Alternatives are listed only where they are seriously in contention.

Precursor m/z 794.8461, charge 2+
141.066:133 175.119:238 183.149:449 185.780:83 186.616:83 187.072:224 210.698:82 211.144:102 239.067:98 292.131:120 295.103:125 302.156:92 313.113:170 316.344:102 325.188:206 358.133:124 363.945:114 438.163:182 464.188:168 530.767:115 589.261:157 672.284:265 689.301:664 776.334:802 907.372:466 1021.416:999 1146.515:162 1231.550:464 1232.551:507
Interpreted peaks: 175.119 y1 +R; 464.188 y3 +C(cam)E; 689.301 y5 +PQ; 776.334 y6 +S; 907.372 y7 +M; 1021.416 y8 +N; 1231.550 y10 +PI; 187.072 b2 +AD; 358.133 b4 +GN; 438.163 b5-NH3; 183.149 PI-CO internal; 211.144 PI internal; 325.188 NPI internal; 1232.551 y10 M+1
Putative IDs:
* ADGNPINMSPQC(cam)ER [99%]
Modifications: carbamidomethylation on C12 | Elemental formula: C62H101N21O24S2 | Calculated monoisotopic mass: 1587.6770 Da | Mass error: +0.4 ppm | Backbone bonds with an ion: 8 of 13 | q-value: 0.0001 | Source protein: Isotrichodermin C-15 hydroxylase (MMYC01_203807, A0A175W837) | Position in protein: 169-182 | Observed mass: 1587.678 Da | Residues the ladder does not order: A1-D2, G3-N4, P5-I6, P10-Q11, C12-E13

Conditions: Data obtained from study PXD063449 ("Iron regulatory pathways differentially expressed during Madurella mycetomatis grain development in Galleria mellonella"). The sample under study is from Madurella mycetomatis. Conditions of this sample: strain: MM55; material: mycelia; treatment: iron limitation; time: 7 days; medium: iron-deplete yeast nitrogen base with glucose and glutamine, pH 6.5; extract: SDS lysate, FASP tryptic digest. The digesting enzyme was trypsin. The mass spectrometer used was Q Exactive, with HCD as the fragmentation method.